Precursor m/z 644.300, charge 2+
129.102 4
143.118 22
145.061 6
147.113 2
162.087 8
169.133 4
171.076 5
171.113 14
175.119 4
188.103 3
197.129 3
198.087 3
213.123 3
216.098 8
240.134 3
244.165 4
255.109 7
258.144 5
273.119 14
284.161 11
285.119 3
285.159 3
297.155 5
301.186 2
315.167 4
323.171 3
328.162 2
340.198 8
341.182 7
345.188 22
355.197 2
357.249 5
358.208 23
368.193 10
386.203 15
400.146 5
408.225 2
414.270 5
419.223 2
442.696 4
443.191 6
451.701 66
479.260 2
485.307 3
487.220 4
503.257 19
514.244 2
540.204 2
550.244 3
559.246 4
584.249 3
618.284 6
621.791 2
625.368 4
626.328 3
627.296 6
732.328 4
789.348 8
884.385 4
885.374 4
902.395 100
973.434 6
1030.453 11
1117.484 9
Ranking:
1. GLSGAP[+15.9949]GNDGTP[+15.9949]GR, probability 0.75
Measured neutral mass: 1286.585 Da
Fragment assignments: 902.40 [y9+]; 451.70 [y9++]; 358.21 [a5+]; 345.19 [y3+]; 143.12 [a2+]; 503.26 [y5+]; 386.20 [b5+]; 171.11 [b2+]; 1030.45 [y11+]; 368.19 [b5-H2O+]; 1117.48 [y12+]; 216.10 [int SGA]; 789.35 [y8+]; 973.43 [y10+]; 618.28 [y6+]; 443.19 [y9-NH3++]; 145.06 [int SG]; 297.16 [b4-H2O+]; 400.15 [int P[+15.9949]GND]; 258.14 [b3+]; 171.08 [int P[+15.9949]G]; 885.37 [y9-NH3+]; 884.39 [y9-H2O+]; 732.33 [y7+]; 175.12 [y1+]; 442.70 [y9-H2O++]; 559.25 [y12++]; 487.22 [y10++]; 315.17 [b4+]; 285.12 [int P[+15.9949]GN]; 240.13 [b3-H2O+]; 550.24 [y12-H2O++]; 198.09 [int SGA-H2O]; 328.16 [y3-NH3+]

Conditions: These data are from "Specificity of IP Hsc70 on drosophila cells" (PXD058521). The sample was taken from Drosophila melanogaster. Experimental condition: material: cells. Cleavage enzyme: trypsin. Mass spectrometer Q Exactive HF, fragmentation HCD.